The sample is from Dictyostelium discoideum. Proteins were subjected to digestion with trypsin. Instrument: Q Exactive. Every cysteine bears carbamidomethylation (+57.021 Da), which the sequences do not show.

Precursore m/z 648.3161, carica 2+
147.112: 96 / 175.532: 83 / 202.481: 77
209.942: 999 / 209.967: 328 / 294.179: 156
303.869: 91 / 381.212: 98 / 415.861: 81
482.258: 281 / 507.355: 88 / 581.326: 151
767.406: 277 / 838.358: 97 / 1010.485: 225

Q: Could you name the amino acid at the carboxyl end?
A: Lysine, i.e. K.

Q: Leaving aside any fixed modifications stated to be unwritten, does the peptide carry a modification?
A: No, none to report.

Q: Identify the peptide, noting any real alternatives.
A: GDLDQWVTSFK
ID confidence: 0.99

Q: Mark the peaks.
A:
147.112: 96 y1 / 175.532: 83 none / 202.481: 77 none
209.942: 999 none / 209.967: 328 none / 294.179: 156 y2
303.869: 91 none / 381.212: 98 y3 / 415.861: 81 none
482.258: 281 y4 / 507.355: 88 none / 581.326: 151 y5
767.406: 277 y6 / 838.358: 97 none / 1010.485: 225 y8

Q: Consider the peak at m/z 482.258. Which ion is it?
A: m/z 482.258 corresponds to y4, i.e. the last 4 residues (TSFK), charge 1+.